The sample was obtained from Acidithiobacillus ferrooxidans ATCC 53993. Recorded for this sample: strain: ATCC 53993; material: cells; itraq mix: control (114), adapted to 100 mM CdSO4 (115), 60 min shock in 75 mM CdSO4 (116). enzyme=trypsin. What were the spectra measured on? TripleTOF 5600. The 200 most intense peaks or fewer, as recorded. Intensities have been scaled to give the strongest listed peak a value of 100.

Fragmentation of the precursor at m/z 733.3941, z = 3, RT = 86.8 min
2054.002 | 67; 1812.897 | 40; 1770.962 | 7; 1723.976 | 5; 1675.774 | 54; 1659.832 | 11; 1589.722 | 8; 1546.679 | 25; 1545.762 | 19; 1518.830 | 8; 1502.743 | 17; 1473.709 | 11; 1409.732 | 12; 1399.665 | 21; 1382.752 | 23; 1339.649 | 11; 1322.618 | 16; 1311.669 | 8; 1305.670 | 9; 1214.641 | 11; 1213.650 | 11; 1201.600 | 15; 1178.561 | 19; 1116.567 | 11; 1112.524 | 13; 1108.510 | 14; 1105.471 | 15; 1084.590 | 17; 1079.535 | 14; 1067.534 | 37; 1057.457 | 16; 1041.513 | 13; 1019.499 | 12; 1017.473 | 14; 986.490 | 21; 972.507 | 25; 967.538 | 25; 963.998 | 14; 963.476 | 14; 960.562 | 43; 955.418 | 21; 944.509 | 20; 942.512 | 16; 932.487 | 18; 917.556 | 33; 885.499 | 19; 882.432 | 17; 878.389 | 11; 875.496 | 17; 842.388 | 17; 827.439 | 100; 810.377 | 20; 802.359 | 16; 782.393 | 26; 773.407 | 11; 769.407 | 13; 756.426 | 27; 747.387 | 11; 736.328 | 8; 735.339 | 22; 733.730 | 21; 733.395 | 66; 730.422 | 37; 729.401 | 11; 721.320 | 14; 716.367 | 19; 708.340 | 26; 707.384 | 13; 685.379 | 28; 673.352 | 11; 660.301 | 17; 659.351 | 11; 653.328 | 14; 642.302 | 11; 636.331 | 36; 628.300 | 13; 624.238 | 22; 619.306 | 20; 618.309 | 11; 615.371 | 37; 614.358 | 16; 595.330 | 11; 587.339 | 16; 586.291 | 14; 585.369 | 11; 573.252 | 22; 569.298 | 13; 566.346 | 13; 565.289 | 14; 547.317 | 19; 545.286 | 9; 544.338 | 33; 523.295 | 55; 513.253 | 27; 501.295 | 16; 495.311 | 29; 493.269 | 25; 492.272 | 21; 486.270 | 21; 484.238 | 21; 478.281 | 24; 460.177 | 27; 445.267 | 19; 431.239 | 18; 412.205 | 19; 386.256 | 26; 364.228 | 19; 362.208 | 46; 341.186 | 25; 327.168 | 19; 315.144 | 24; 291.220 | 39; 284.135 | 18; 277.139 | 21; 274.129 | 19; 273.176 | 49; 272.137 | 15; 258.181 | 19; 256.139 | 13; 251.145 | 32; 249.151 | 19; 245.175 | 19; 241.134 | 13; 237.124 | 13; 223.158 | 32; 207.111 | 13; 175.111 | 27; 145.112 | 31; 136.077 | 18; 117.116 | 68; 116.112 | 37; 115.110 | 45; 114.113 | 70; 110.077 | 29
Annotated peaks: 431.239 [y4], 827.439 [y7 +PWL], 492.272 [y8^2+ +R], 1084.590 [y9 +T], 1213.650 [y10 +E], 1812.897 [y15], 963.476 [y16^2+ +L], 386.256 [b2 +[iTRAQ4plex]-QL], 493.269 [b7^2+], 1545.762 [y13-17], 245.175 [a1], 495.311 [a3], 136.077 [Imm-Y], 114.113 [reporter ion], 115.110 [reporter ion], 116.112 [reporter ion], 117.116 [reporter ion]
Match: [iTRAQ4plex]-QLHIYADETRPWLQGAR (fairly confident)
Molecular formula: C96[13C]3H152N29[15N]O27; Calculated mass: 2197.1514 Da; Precursor error: +4.1 ppm; Explained intensity: 19%; Cleavages seen: 7 of 16; Protein match: Methylthioribose-1-phosphate isomerase (mtnA, A0A2W1K5F3); Organism: Acidithiobacillus ferrooxidans; Order not shown by the fragments: H3-D7, P11-L13, Q14-R17